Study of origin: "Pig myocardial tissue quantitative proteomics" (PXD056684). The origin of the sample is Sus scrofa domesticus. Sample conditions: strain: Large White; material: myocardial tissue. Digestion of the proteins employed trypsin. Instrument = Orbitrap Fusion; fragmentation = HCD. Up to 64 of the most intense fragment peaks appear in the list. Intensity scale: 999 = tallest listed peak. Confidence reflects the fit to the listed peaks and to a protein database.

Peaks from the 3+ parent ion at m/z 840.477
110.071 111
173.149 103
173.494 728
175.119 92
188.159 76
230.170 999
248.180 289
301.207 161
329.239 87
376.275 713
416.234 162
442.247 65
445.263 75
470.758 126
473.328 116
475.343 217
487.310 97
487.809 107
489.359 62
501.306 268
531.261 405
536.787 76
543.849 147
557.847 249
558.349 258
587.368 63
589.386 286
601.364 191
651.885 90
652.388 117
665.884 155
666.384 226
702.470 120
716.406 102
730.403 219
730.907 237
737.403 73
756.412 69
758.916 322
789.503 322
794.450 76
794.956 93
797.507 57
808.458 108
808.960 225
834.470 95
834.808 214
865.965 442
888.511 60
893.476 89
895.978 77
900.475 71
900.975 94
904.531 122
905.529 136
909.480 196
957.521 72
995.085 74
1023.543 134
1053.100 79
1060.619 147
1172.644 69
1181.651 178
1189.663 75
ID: (tmt)-ADDK(tmt)LISEEGVDSLNVK(tmt), firm
Molecular formula: C101[13C]12H190N23[15N]3O37 | Monoisotopic mass: 2518.4099 Da | Bonds covered: 16 of 16 | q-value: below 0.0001 | Neutral mass: 2518.409 Da
Explained peaks: 230.170 = intact tag | 301.207 = b1 | 376.275 = y1 | 416.234 = b2 | 475.343 = y2 | 501.306 = b5++ | 531.261 = b3 | 557.847 = b6++ | 558.349 = b6++ isotope | 589.386 = y3 | 601.364 = b7++ | 665.884 = b8++ | 666.384 = b8++ isotope | 702.470 = y4 | 730.403 = b9++ | 730.907 = b9++ isotope | 758.916 = b10++ | 789.503 = y5 | 808.458 = b11++ | 834.470 = parent-H2O+++ | 834.808 = parent-NH3+++ | 865.965 = b12++ | 888.511 = b4 | 900.475 = b13-H2O++ | 900.975 = b13-NH3++ | 904.531 = y6 | 905.529 = y6 isotope | 909.480 = b13++ | 995.085 = y14++ | 1060.619 = y8 | 1172.644 = y9-NH3 | 1189.663 = y9